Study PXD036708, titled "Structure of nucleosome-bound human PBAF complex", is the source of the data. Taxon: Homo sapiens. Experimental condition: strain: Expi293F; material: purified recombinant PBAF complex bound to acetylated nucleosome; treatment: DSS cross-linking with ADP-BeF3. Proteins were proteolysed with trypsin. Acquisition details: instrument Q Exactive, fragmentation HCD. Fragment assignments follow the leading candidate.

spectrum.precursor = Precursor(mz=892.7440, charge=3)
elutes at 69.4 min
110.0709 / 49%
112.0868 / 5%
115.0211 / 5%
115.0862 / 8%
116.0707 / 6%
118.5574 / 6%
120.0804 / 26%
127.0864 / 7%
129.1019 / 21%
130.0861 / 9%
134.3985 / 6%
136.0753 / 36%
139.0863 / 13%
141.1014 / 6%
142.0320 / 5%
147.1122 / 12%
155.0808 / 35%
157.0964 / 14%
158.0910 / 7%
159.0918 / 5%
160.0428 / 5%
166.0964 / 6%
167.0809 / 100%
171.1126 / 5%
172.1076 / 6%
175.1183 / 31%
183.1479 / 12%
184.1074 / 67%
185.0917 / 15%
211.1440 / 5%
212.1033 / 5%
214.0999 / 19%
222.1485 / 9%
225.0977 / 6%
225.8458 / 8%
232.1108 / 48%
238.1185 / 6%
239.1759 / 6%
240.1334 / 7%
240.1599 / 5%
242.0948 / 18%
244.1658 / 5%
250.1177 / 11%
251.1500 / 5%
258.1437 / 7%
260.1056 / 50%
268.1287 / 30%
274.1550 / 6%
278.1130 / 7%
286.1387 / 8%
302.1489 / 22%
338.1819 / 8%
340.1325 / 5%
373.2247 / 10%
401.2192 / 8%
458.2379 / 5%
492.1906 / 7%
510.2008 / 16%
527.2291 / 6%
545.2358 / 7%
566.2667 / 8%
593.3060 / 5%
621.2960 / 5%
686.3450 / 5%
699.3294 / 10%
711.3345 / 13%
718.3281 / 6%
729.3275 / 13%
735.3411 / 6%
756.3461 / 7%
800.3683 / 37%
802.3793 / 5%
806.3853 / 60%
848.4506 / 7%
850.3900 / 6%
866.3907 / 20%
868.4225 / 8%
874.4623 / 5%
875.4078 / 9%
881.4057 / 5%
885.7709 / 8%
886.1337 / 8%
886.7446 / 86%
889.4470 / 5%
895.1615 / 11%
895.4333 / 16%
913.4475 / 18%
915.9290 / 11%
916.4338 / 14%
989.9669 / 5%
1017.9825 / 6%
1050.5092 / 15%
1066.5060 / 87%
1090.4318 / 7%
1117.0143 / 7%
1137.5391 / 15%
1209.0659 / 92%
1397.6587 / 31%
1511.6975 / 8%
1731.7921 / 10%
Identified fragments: 167.0809: internal-PS-H2O, 1209.0659: y21(2+), 1066.5060: y18(2+), 886.7446: prec-H2O(3+), 184.1074: internal-NP-CO, 260.1056: b2, 110.0709: H immonium, 232.1108: a2, 800.3683: y6, 136.0753: Y immonium, 155.0808: internal-PG, 1397.6587: y11, 175.1183: y1, 268.1287: internal-PST-H2O, 120.0804: F immonium, 302.1489: internal-PGF, 129.1019: internal-VG-CO, 866.3907: y14(2+), 242.0948: b2-H2O, 913.4475: y7, 1050.5092: y8, 1137.5391: y9, 185.0917: internal-PS, 157.0964: internal-VG, 916.4338: y15(2+) M+1, 729.3275: y5, 915.9290: y15(2+), 250.1177: internal-YN-CO, 699.3294: y11(2+), 1731.7921: y14, 566.2667: y4, 401.2192: internal-PGFV, 338.1819: y2, 1511.6975: y12, 286.1387: internal-PST, 545.2358: b5, 756.3461: y12(2+), 127.0864: internal-PG-CO, 278.1130: internal-YN, 158.0910: y1-NH3, 1117.0143: y19(2+), 225.0977: internal-SH, 1017.9825: y17(2+), 527.2291: b5-H2O, 340.1325: b3-NH3, 458.2379: internal-PGFVG, 251.1500: internal-HL, 112.0868: R-NH3 immonium, 212.1033: internal-NP
Peptide call: QMPSTPGFVGYNPYSHLAYNNYR [0.99]
Mods: none
Molecular formula: C122H170N32O35S
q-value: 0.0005
Species: Homo sapiens
Precursor neutral mass: 2675.210 Da
Specificity: one end was not made by the enzyme
Residues whose order the peaks leave open: Q1-M2, P3-S4, G7-F8, G10-Y11, P13-Y14